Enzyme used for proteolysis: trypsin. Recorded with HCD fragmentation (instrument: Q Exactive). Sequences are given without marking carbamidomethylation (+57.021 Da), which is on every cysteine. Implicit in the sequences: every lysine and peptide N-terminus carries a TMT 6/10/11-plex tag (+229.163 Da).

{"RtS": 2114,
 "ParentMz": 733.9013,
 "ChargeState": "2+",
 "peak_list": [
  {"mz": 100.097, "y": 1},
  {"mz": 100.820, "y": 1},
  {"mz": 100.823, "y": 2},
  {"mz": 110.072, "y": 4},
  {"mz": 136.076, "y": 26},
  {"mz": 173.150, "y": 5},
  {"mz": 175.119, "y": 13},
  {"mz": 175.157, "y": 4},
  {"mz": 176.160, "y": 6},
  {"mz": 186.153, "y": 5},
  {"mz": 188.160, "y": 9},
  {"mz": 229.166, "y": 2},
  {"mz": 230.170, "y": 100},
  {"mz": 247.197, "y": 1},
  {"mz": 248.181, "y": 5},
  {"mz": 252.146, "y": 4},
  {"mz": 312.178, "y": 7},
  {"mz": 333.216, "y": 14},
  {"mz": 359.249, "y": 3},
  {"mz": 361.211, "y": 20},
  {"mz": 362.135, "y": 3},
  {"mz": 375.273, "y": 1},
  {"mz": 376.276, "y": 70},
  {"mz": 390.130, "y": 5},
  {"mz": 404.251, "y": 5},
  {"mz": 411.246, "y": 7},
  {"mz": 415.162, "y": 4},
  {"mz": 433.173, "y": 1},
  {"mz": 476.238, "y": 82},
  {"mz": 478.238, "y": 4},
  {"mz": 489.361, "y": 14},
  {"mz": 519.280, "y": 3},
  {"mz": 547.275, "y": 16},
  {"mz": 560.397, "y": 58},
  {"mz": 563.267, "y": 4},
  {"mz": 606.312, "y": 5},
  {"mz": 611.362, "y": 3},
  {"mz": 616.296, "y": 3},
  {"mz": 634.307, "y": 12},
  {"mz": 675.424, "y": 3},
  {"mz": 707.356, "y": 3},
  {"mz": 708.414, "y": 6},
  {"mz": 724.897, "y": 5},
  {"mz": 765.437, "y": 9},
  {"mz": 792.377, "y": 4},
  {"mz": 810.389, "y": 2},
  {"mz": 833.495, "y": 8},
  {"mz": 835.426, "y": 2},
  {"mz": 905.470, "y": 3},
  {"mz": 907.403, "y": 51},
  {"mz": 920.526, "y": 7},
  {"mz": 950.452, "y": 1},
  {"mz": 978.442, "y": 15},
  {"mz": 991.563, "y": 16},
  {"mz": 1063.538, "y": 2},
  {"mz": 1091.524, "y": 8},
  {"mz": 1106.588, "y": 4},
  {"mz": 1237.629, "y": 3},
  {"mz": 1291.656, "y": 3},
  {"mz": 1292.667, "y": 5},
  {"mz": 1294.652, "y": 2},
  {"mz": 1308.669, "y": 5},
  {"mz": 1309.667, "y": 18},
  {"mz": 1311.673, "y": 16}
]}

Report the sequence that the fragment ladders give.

The precursor, m/z 733.9013 with charge state 2+, has neutral mass 1465.788 Da.

y series | from C-terminus | start H2O + H+ (19.018):
y1 376.276: +357.258 = K(+229.16)
y2 489.361: +113.085 = L/I
y3 560.397: +71.036 = A
y4 675.424: +115.027 = D
y6 833.495: +158.071 = a gap (could be A + S, or G + T, in either order)
y7 920.526: +87.031 = S
y8 991.563: +71.037 = A
y9 1106.588: +115.025 = D
Delta mass, final y ion to intact peptide (MH+): 360.21 = M with the terminal +229.16

Series: b; read from: N-terminus; start: a proton (1.007):
b1 361.211: +360.204 = M with the terminal +229.16
b2 476.238: +115.027 = D
b3 547.275: +71.037 = A
b4 634.307: +87.032 = S
b6 792.377: +158.070 = a gap (could be A + S, or G + T, in either order)
b7 907.403: +115.026 = D
b8 978.442: +71.039 = A
b9 1091.524: +113.082 = L/I
Between the last b ion and the whole peptide (MH+ - H2O): 357.26 = K(+229.16)

These singly charged ions give only part of the sequence: MDAS[gap 158.070]DALK. Read L as L or I.

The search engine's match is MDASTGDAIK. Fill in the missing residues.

TG accounts for the 158.070 gap (calc. 158.069).
Peptide mass: 1465.785 Da (calculated).

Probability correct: 0.99
Peaks accounted for: whole tag at 230.170 | a1 at 333.216 | y1-17 at 359.249 | b1 at 361.211 | y1 at 376.276 | b2 at 476.238 | y2 at 489.361 | a3 at 519.280 | b3 at 547.275 | y3 at 560.397 | a4 at 606.312 | b4-18 at 616.296 | b4 at 634.307 | y4 at 675.424 | prec-18^2+ at 724.897 | b6 at 792.377 | y6 at 833.495 | b7 at 907.403 | y7 at 920.526 | a8 at 950.452 | b8 at 978.442 | y8 at 991.563 | b9 at 1091.524 | y9 at 1106.588